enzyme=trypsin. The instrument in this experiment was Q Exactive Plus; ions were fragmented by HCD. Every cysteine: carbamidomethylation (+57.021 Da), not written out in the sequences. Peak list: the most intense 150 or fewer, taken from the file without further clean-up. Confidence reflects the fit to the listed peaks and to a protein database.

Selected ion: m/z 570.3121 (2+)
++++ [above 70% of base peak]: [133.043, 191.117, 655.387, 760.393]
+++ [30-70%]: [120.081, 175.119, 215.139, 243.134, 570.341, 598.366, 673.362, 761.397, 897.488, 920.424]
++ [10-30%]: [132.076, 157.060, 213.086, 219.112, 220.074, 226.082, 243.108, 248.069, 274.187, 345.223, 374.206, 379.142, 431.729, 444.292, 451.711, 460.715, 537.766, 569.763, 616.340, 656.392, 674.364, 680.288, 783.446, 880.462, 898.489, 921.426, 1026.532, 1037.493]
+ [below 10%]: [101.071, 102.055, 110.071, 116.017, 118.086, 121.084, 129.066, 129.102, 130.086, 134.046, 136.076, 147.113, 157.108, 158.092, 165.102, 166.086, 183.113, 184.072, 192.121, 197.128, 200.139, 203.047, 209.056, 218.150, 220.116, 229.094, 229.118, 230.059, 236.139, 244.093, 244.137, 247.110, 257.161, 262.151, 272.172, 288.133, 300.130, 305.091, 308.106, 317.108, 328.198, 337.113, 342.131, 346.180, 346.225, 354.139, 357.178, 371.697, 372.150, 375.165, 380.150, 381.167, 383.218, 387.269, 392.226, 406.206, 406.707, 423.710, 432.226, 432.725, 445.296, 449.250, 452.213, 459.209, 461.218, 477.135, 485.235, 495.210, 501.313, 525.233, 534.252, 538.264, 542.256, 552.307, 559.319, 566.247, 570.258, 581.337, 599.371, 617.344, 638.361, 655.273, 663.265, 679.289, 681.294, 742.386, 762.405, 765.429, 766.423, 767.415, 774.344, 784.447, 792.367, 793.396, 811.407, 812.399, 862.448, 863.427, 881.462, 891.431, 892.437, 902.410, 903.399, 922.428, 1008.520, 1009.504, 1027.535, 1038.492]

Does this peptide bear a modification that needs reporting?
None to report.

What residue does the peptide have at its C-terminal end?
The residue is arginine (R).

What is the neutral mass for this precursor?
1138.610 Da, found by subtracting 1.00728 from the m/z and multiplying the difference by 2.

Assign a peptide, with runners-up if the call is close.
- LENQGPNLVR	very strong, 99%

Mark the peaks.
175.119	y1
274.187	y2
387.269	y3
501.313	y4
598.366	y5
655.387	y6
328.198	y6++
783.446	y7
392.226	y7++
897.488	y8
449.250	y8++
1026.532	y9
243.134	b2
357.178	b3
485.235	b4
542.256	b5
157.108	y1-H2O
158.092	y1-NH3
257.161	y2-NH3
581.337	y5-NH3
638.361	y6-NH3
766.423	y7-NH3
880.462	y8-NH3
1008.520	y9-H2O
1009.504	y9-NH3
525.233	b5-NH3
215.139	a2
300.130	internal-NQG
354.139	internal-ENQ-H2O
372.150	internal-ENQ
101.071	immonium Q
102.055	immonium E
244.137	b2 iso1
599.371	y5 iso1
656.392	y6 iso1
784.447	y7 iso1
881.462	y8-NH3 iso1
898.489	y8 iso1
1027.535	y9 iso1

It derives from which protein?
Serine/threonine-protein phosphatase 2A activator (Mp_3g15010, A0AAF6B0Y4), residues 188 to 197 (other genes whose proteins hold it: 1).

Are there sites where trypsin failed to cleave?
Missed cleavages: none.